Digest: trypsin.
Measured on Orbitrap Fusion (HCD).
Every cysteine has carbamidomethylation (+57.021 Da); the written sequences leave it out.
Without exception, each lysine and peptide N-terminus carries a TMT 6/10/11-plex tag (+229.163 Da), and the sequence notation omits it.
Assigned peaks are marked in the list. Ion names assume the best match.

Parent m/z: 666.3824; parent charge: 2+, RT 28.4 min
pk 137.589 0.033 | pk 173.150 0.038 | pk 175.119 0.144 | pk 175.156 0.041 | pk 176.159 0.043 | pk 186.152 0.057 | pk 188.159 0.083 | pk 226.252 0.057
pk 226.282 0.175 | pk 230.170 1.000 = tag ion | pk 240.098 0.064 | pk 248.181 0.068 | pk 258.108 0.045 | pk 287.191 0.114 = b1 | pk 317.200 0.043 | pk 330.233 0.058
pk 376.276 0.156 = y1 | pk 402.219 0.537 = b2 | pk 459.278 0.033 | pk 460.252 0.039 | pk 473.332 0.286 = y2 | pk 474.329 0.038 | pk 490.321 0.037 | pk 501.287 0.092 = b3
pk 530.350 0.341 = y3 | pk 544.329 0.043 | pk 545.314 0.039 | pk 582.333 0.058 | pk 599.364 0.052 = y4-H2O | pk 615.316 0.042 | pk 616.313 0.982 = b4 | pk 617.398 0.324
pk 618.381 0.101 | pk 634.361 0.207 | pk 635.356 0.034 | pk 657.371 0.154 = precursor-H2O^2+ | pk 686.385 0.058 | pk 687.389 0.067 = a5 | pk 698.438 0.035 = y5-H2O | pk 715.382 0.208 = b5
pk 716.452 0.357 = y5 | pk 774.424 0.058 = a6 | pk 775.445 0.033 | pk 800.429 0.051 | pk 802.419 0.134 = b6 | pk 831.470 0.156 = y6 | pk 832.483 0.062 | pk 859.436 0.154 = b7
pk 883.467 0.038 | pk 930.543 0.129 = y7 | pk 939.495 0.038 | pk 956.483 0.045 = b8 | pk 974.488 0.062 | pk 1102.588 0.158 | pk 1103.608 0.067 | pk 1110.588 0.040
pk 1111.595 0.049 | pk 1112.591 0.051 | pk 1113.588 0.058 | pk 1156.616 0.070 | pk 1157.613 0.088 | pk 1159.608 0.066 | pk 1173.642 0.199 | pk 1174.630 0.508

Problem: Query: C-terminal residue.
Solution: Lysine (K)

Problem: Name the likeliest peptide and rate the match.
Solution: GDVDVSGPK, 99%

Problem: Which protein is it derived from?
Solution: Neuroblast differentiation-associated protein AHNAK (AHNAK, Q09666), residues 3309 to 3317.

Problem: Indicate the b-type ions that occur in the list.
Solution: b1, b2, b3, b4, b5, b6, b7 and b8.

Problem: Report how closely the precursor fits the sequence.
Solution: The calculated m/z equals 666.3822; accordingly, the error equals +0.3 ppm.

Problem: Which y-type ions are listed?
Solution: y1, y2, y3, y5, y6 and y7.